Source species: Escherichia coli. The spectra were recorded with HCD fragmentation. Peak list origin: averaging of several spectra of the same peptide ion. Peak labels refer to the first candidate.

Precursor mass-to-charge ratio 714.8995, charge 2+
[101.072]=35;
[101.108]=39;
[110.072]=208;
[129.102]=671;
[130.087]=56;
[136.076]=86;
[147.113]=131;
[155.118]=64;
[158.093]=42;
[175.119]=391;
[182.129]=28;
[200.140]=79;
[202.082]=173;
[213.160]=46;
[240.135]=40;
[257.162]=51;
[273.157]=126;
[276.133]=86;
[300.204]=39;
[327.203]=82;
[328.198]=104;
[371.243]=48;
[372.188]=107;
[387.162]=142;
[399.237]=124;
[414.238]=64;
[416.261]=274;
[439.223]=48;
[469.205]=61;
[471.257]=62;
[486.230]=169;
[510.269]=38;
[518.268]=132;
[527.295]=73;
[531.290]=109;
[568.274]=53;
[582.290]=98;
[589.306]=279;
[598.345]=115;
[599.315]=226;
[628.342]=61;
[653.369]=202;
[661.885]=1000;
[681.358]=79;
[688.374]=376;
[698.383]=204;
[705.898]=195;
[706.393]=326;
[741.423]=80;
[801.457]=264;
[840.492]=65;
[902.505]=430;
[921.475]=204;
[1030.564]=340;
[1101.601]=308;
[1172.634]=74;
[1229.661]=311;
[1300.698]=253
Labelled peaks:
  175.119 y1 +R
  518.268 y4 +SQQ
  589.306 y5 +A
  688.374 y6 +V
  801.457 y7 +I
  902.505 y8 +T
  1030.564 y9 +Q
  1101.601 y10 +A
  1172.634 y11 +A
  1229.661 y12 +G
  1300.698 y13 +A
  200.140 b2 +KA
  257.162 b3 +G
  328.198 b4 +A
  399.237 b5 +A
  527.295 b6 +Q
  628.342 b7 +T
  741.423 b8 +I
  840.492 b9 +V
  158.093 y1-NH3
  182.129 b2-H2O
  240.135 b3-NH3
  510.269 b6-NH3
  101.108 a1
  300.204 a4
  371.243 a5
  705.898 parent-H2O++
  706.393 parent-NH3++
  213.160 IV internal
  372.188 AAQT internal
  414.238 AQTI internal
  101.072 immonium Q
Best candidate: KAGAAQTIVASQQR (confident, 99%)
PTMs: none; Bond coverage: 11 of 13; Protein's organism: Escherichia coli; Order taken from the database: S11-Q13